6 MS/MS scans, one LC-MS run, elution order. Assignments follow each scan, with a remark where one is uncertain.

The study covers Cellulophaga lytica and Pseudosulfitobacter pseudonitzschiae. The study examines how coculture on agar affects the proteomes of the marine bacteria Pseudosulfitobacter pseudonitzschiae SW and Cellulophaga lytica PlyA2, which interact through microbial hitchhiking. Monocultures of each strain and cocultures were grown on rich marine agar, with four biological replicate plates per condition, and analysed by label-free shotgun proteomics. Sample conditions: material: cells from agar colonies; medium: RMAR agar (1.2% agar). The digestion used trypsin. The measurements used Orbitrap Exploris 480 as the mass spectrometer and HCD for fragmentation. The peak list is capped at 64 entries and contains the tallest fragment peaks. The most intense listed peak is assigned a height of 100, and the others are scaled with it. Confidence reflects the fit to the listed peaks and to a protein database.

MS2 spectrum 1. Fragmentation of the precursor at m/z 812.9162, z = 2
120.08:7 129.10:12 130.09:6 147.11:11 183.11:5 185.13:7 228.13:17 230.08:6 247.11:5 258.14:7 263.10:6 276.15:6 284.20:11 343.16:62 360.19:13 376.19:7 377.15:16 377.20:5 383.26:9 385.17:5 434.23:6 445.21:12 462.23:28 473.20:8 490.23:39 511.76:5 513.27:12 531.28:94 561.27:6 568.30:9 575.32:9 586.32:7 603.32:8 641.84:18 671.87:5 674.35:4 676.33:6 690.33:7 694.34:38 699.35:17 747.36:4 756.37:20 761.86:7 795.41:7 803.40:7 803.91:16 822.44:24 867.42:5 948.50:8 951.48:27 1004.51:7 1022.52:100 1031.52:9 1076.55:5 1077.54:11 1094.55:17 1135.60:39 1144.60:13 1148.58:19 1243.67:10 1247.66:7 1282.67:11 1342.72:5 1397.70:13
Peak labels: y1 +K (147.11), y2 +E (276.15), y3 +T (377.20), y4 +G (434.23), y5 +P (531.28), y6 +Y (694.34), y7 +K (822.44), y8 +E (951.48), y9 +A (1022.52), y9^2 (511.76), y10 +I (1135.60), y10^2 (568.30), y11 +F (1282.67), y11^2 (641.84), y12 +D (1397.70), y12^2 (699.35), y13^2 +N (756.37), b2 +LN (228.13), b3 +D (343.16), b4 +F (490.23), b5 +I (603.32), b6 +A (674.35), b7 +E (803.40), b9 +KY (1094.55), y1-H2O (129.10), y1-NH3 (130.09), y2-H2O (258.14), y5-H2O (513.27), y6-H2O (676.33), y9-H2O (1004.51), y13-H2O^2 (747.36), b4-NH3 (473.20), b9-H2O (1076.55), a4 (462.23), a5 (575.32), p-H2O^2 (803.91), int(IA) (185.13), int(ND) (230.08), int(DF) (263.10), int(DFI) (376.19), int(NDF) (377.15), int(PGTE) (385.17), imm(F) (120.08)
First choice: LNDFIAEKYPGTEK
Assignment confidence: very high, 99%
Lower-ranked matches: none
Modified residues: none | Precursor mass error: +2.1 ppm | Intensity explained: 81% | Bonds covered: 13 of 13 | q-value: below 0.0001
Likely co-fragmented peptide: YTLVAESEADLKTGK [z=2] - y9 (948.50), y10 (1077.54), y11 (1148.58), y12 (1247.66)

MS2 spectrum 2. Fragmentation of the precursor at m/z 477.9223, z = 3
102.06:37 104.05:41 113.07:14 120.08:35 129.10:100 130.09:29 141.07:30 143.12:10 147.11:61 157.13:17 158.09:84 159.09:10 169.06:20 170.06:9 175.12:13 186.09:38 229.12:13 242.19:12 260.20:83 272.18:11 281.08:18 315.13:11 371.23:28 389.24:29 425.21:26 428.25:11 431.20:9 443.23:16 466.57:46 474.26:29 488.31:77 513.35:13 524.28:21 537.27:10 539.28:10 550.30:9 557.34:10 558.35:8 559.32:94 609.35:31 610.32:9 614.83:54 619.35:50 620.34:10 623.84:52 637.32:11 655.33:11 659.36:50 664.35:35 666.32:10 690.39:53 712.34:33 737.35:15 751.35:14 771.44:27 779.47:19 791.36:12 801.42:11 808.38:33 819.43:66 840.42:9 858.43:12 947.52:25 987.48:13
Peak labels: y1 +K (147.11), y2 +I (260.20), y3 +E (389.24), y4 +V (488.31), y5 +M (619.35), y6 +A (690.39), y7 +E (819.43), y8 +K (947.52), y8^2 (474.26), y10^2 +GL (559.32), y11^2 +E (623.84), y12^2 +A (659.36), b2 +NA (186.09), b3 +E (315.13), y1-H2O (129.10), y1-NH3 (130.09), y2-H2O (242.19), y3-H2O (371.23), y7-H2O (801.42), y11-H2O^2 (614.83), b2-NH3 (169.06), a2 (158.09), int(VE) (229.12), int(EGLK) (428.25), int(EAMV) (431.20), imm(E) (102.06), imm(M) (104.05)
First choice: NAEGLKEAMVEIK
Assignment confidence: very high, 99%
Lower-ranked matches: none
Modified residues: none | Precursor mass error: +0.8 ppm | Intensity explained: 65% | Bonds covered: 11 of 12 | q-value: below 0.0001

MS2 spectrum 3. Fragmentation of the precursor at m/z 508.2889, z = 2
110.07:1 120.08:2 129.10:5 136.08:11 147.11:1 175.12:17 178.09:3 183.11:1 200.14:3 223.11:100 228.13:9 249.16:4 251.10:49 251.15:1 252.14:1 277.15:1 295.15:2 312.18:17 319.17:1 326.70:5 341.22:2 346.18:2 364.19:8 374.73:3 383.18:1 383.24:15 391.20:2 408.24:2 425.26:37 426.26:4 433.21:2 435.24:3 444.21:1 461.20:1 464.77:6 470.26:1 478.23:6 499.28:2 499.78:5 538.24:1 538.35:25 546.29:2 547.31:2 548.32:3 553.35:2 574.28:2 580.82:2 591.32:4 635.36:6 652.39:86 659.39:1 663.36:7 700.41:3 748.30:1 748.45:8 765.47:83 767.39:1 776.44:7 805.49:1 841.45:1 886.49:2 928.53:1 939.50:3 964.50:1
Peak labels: y1 +R (175.12), y2 +H (312.18), y3 +L (425.26), y4 +L (538.35), y5 +N (652.39), y5^2 (326.70), y6 +I (765.47), y6^2 (383.24), y7 +Y (928.53), y7^2 (464.77), b2 +SY (251.10), b3 +I (364.19), b4 +N (478.23), b5 +L (591.32), b7 +LH (841.45), y2-NH3 (295.15), y3-NH3 (408.24), y5-NH3 (635.36), y6-NH3 (748.45), y6-NH3^2 (374.73), b3-H2O (346.18), b4-NH3 (461.20), b5-NH3 (574.28), a2 (223.11), p-H2O^2 (499.28), p-NH3^2 (499.78), int(IN-CO) (200.14), int(IN) (228.13), int(YI-CO) (249.16), int(LH) (251.15), int(YI) (277.15), int(INL) (341.22), int(YIN) (391.20), imm(H) (110.07), imm(Y) (136.08)
First choice: SYINLLHR
Assignment confidence: low, 50%
Lower-ranked matches: SYLNILHR [low, 50%]

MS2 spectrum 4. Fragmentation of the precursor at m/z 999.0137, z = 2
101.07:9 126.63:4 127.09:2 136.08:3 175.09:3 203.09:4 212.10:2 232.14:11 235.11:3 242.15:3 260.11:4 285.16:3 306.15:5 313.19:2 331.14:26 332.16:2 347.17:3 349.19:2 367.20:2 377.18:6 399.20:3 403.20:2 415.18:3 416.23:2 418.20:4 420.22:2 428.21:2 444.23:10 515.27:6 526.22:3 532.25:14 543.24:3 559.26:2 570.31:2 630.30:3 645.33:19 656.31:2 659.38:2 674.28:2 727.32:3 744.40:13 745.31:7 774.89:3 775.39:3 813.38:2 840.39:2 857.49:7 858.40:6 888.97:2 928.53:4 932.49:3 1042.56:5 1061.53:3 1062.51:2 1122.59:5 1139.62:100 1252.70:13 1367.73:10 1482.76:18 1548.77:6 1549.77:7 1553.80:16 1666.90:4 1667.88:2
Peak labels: y2 +GR (232.14), y3 +D (347.17), y4 +A (418.20), y5 +N (532.25), y6 +I (645.33), y7 +V (744.40), y8 +L (857.49), y9 +A (928.53), y10 +N (1042.56), y11 +P (1139.62), y11^2 (570.31), y12 +L (1252.70), y13 +D (1367.73), y14 +D (1482.76), y15 +A (1553.80), b2 +AM (203.09), b3 +Q (331.14), b4 +L (444.23), b5 +A (515.27), b6 +D (630.30), b8 +DL (858.40), y11-NH3 (1122.59), y17-H2O^2 (888.97), b8-H2O (840.39), a2 (175.09), a4 (416.23), int(PN) (212.10), int(QL) (242.15), int(MQ) (260.11), int(QLA) (313.19), int(LADD) (415.18), int(QLAD) (428.21), imm(Q) (101.07)
First choice: AMQLADDLPNALVINADGR
Assignment confidence: very high, 99%
Lower-ranked matches: none
Modified residues: none | Precursor mass error: +4.0 ppm | Intensity explained: 78% | Bonds covered: 16 of 18 | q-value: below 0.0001

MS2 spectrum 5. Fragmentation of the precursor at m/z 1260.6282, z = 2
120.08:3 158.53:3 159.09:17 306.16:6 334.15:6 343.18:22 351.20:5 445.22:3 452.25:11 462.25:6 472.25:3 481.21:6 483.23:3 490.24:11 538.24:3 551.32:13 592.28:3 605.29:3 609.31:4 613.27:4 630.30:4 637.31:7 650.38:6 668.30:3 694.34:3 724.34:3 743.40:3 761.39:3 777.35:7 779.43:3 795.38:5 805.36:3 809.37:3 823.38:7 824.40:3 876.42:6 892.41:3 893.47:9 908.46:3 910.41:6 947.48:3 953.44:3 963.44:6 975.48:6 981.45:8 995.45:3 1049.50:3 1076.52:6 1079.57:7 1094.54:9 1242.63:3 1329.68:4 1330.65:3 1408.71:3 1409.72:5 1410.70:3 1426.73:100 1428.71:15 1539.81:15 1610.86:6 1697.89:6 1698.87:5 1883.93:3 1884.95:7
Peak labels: y3 +GFK (351.20), y4 +T (452.25), y5 +V (551.32), y6 +V (650.38), y7 +E (779.43), y8 +N (893.47), y10 +SV (1079.57), y11 +Y (1242.63), y12 +S (1329.68), y13 +P (1426.73), y14 +L (1539.81), y15 +A (1610.86), y16 +S (1697.89), y18 +GE (1883.93), b3 +GVW (343.18), b4 +F (490.24), b5 +F (637.31), b6 +G (694.34), b7 +E (823.38), b8 +S (910.41), b9 +A (981.45), b10 +L (1094.54), y13-H2O (1408.71), y13-NH3 (1409.72), y14-H2O^2 (761.39), b7-H2O (805.36), b8-H2O (892.41), b9-H2O (963.44), b10-H2O (1076.52), a7 (795.38), int(WFFG) (538.24), imm(F) (120.08), imm(W) (159.09)
First choice: GVWFFGESALPSYSVNEVVTGFK
Assignment confidence: very high, 99%
Lower-ranked matches: none
Modified residues: none | Precursor mass error: +1.8 ppm | Intensity explained: 70% | Bonds covered: 17 of 22 | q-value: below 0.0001

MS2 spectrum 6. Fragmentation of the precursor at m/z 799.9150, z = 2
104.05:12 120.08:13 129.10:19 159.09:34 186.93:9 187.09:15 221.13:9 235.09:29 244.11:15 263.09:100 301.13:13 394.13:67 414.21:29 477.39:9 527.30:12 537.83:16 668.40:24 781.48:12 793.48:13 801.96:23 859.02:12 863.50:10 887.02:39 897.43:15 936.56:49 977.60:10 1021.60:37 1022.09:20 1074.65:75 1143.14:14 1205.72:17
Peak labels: y7 (793.48), y9 +AL (977.60), y10 +P (1074.65), y10^2 (537.83), b2 +MM (263.09), b3 +M (394.13), y1-H2O (129.10), a2 (235.09), imm(M) (104.05), imm(F) (120.08)
First choice: MMMMPALTTALLFK
Assignment confidence: high, 90%
Lower-ranked matches: none
Modified residues: none | Precursor mass error: +3.1 ppm | Intensity explained: 46% | Bonds covered: 5 of 13 | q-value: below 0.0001